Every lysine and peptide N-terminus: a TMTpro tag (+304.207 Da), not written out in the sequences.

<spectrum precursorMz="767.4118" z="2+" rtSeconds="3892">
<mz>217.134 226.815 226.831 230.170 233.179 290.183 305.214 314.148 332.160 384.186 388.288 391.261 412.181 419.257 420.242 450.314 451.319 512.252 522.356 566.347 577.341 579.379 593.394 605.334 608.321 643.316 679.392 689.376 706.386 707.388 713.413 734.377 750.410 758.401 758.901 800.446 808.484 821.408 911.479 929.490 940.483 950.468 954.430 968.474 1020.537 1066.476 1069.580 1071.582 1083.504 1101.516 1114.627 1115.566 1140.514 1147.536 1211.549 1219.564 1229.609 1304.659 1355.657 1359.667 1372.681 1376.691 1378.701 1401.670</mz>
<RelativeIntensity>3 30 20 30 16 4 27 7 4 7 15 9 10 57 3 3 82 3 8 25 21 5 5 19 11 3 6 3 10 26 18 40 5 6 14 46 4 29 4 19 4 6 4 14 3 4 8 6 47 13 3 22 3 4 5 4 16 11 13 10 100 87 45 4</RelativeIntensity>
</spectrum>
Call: NWESFDK (very high, 99%)
Modified residues: only the fixed ones
Elemental formula: C58[13C]14H106N12[15N]4O20
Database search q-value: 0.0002
Protein match: Urocanate hydratase (hutU, Q6MJM2)
Protein positions: 58-64
Taxon: Bdellovibrio bacteriovorus
Order taken from the database: none
Peak labels: 305.214 intact tag, 391.261 a_1, 419.257 b_1, 451.319 y_1, 566.347 y_2, 577.341 a_2, 605.334 b_2, 706.386 a_3, 713.413 y_3, 734.377 b_3, 758.401 p-H2O++, 758.901 p-NH3++, 800.446 y_4, 821.408 b_4, 911.479 y_5-H2O, 929.490 y_5, 940.483 a_5, 950.468 b_5-H2O, 968.474 b_5, 1066.476 b_6-NH3, 1083.504 b_6, 1115.566 y_6

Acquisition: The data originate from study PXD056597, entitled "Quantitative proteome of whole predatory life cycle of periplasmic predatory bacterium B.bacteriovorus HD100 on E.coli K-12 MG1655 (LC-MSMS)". The sample was taken from Bdellovibrio bacteriovorus HD100. The sample: strain: HD100 and K-12 MG1655; material: cell pellet; genotype: wild type; medium: Ca/HEPES buffer. Protease used: trypsin. The mass spectrometer used for acquisition was Orbitrap Fusion Lumos.